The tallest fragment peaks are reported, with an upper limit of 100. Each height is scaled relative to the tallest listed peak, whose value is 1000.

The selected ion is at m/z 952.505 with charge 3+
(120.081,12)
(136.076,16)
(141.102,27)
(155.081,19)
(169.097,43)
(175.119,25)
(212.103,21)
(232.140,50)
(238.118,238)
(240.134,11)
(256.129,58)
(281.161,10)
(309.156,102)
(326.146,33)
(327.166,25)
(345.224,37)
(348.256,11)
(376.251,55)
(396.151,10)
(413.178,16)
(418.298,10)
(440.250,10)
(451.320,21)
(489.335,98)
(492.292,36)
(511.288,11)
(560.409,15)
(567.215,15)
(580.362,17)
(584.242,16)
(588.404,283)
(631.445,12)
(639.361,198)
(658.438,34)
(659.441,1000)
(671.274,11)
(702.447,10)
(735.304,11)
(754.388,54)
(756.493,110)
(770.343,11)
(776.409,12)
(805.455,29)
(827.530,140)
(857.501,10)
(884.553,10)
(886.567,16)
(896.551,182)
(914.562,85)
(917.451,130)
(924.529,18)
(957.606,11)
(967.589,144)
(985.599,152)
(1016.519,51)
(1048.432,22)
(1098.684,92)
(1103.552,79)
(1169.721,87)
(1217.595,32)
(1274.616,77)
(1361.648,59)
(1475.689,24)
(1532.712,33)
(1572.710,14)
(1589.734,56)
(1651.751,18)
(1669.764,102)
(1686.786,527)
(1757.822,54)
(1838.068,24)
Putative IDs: {"[TMTpro]-ALVAPASALAPGGNSGNSVYDFFLGR": "high, 99%"}
Modified residues: a TMTpro tag on the N-terminus
Molecular formula: C123[13C]7H200N32[15N]2O38
Calculated mass: 2854.4938 Da
Share of listed intensity explained: 92%
Bond coverage: 25 of 25
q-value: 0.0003
From protein: Delta(14)-sterol reductase TM7SF2 (Tm7sf2, A6HZC6)
Residues: 152-177
Taxon: Rattus norvegicus
Precursor neutral mass: 2854.493 Da
Order not shown by the fragments: none
Labelled peaks: [(175.119, "y(1)"), (232.140, "y(2)"), (345.224, "y(3)"), (492.292, "y(4)"), (639.361, "y(5)"), (754.388, "y(6)"), (917.451, "y(7)"), (1016.519, "y(8)"), (1103.552, "y(9)"), (1217.595, "y(10)"), (1274.616, "y(11)"), (1361.648, "y(12)"), (1475.689, "y(13)"), (1532.712, "y(14)"), (1589.734, "y(15)"), (1686.786, "y(16)"), (1757.822, "y(17)"), (376.251, "b(1)"), (489.335, "b(2)"), (588.404, "b(3)"), (659.441, "b(4)"), (756.493, "b(5)"), (827.530, "b(6)"), (914.562, "b(7)"), (985.599, "b(8)"), (1098.684, "b(9)"), (1169.721, "b(10)"), (1572.710, "y(15)-NH3"), (1669.764, "y(16)-NH3"), (896.551, "b(7)-H2O"), (967.589, "b(8)-H2O"), (348.256, "a(1)"), (560.409, "a(3)"), (631.445, "a(4)"), (886.567, "a(7)"), (957.606, "a(8)"), (141.102, "internal-AP-CO"), (155.081, "internal-PG"), (169.097, "internal-AP"), (212.103, "internal-PGG"), (238.118, "internal-PAS-H2O"), (240.134, "internal-APA"), (256.129, "internal-PAS"), (326.146, "internal-PGGN"), (327.166, "internal-APAS"), (413.178, "internal-PGGNS"), (440.250, "internal-PASAL"), (511.288, "internal-PASALA"), (120.081, "imm. F"), (136.076, "imm. Y")]

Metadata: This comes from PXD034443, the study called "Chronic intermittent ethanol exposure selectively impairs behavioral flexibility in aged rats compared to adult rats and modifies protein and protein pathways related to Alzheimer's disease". The sample under study is from Rattus norvegicus. Recorded for this sample: material: hippocampus; time: aged (70 weeks old at start); tmt mix: ethanol gavage and water gavage rats; fraction: 18. Cleavage enzyme: trypsin. Data acquired on Q Exactive HF.